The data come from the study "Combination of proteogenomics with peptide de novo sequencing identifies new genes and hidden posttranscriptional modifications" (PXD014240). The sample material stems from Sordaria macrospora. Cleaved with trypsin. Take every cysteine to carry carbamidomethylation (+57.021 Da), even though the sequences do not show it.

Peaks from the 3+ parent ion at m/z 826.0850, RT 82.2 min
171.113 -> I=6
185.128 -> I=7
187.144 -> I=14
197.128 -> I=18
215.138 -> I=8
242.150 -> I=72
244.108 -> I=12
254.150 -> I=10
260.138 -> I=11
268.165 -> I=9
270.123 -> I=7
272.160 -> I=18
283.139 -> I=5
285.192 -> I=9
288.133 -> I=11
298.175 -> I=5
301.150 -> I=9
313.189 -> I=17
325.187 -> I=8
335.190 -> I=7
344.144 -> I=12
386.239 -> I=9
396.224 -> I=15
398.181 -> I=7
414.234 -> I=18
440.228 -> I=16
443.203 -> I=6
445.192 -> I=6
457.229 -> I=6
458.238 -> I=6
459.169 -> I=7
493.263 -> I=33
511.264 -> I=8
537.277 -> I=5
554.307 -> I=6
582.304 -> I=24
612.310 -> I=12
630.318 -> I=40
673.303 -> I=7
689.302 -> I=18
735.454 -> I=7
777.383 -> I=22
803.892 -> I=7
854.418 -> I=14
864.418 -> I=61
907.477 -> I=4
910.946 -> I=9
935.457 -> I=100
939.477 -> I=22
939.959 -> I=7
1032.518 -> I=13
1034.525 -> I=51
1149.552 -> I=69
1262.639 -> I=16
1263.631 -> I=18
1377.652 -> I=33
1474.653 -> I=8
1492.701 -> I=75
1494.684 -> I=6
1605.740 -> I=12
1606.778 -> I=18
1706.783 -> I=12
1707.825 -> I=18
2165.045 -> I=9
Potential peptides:
#1 GALATWGLTIDDLDVASFHGTSTK: 99%
Modifications: none
Elemental formula: C110H170N28O37
Theoretical neutral mass: 2475.2282 Da
Matched intensity: 75%
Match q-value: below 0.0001
Source protein: Fatty acid synthase subunit alpha (SMACR_00841, A0A8S8ZM27)
Precursor neutral mass: 2475.233 Da
Fragment assignments:
y9: 935.457
y14: 1492.701
b3: 242.150
y11: 1149.552
y8: 864.418
y10: 1034.525
y6: 630.318
y5: 493.263
y13: 1377.652
b6-H2O: 582.304
y7: 777.383
internal LT-H2O: 197.128
b5: 414.234
internal GLT: 272.160
b4: 313.189
y12: 1262.639
b5-H2O: 396.224
internal LT-CO: 187.144
internal IDD: 344.144
y6-H2O: 612.310
internal WG: 244.108
internal TW-CO: 260.138
internal TW: 288.133
internal GLT-H2O: 254.150
a4: 285.192
a5: 386.239
internal LT: 215.138
internal AL: 185.128
internal DDLD: 459.169
y3: 335.190
internal TW-H2O: 270.123
internal TWGL: 458.238
internal TIDD: 445.192
internal ASFH: 443.203
internal GL: 171.113
internal IDDL: 457.229